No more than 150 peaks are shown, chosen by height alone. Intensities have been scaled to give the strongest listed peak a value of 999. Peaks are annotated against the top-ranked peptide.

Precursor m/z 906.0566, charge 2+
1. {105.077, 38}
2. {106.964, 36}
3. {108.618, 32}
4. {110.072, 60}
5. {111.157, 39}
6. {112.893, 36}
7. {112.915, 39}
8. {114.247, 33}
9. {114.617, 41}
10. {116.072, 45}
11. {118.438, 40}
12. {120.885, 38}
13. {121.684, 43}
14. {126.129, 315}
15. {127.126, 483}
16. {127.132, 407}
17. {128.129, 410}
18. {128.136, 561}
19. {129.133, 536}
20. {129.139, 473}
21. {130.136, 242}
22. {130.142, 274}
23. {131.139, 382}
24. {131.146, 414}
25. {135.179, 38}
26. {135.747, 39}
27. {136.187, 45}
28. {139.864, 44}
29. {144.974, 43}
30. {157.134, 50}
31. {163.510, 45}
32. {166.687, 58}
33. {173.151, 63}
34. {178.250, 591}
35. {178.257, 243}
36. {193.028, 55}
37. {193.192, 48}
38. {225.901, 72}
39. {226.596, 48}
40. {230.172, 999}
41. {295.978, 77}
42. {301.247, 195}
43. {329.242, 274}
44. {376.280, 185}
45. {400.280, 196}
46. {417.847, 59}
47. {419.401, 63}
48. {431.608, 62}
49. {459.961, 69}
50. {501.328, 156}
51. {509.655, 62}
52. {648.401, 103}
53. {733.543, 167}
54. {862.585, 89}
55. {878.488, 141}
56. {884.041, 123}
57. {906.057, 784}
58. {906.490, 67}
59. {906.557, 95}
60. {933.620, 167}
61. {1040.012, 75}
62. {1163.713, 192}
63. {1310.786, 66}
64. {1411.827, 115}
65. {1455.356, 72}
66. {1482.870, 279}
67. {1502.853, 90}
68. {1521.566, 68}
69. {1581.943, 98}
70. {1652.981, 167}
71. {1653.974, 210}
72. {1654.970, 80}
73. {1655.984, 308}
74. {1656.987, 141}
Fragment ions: 230.172 = cleaved tag; 906.057 = prec²⁺; 128.136 = reporter; 129.133 = reporter; 127.126 = reporter; 129.139 = reporter; 131.146 = reporter; 128.129 = reporter; 127.132 = reporter; 131.139 = reporter; 126.129 = reporter; 1482.870 = y9; 130.142 = reporter; 329.242 = b1; 130.136 = reporter; 400.280 = b2; 301.247 = a1; 1163.713 = y6; 376.280 = y1; 733.543 = y2; 933.620 = y4; 501.328 = b3; 878.488 = b6; 1411.827 = y8; 648.401 = b4; 906.557 = prec²⁺ 13C; 862.585 = y3; 1310.786 = y7
Shortlist:
- (tmt)-VATFTEAEK(tmt)K(tmt)	99%
Mods: a TMT 6/10/11-plex tag on the N-terminus, a TMT 6/10/11-plex tag on K9 and a TMT 6/10/11-plex tag on K10
Elemental formula: C74[13C]12H142N15[15N]3O23
Calculated mass: 1810.0809 Da
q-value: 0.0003
From protein: Peptidoglycan-binding LysM (Dhaf_2242, B8FSR2)
Location: 290-299
Species: Desulfitobacterium hafniense
Neutral mass: 1810.099 Da
Residues whose order the peaks leave open: T5-E6

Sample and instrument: Sampled organism(s): Desulfitobacterium hafniense DCB-2. Conditions of this sample: strain: DCB-2; material: cells; extract: OFF-Gel peptide fraction; fraction: 05. Cleaved with trypsin. The instrument was Orbitrap Fusion Lumos, and the fragmentation method was HCD.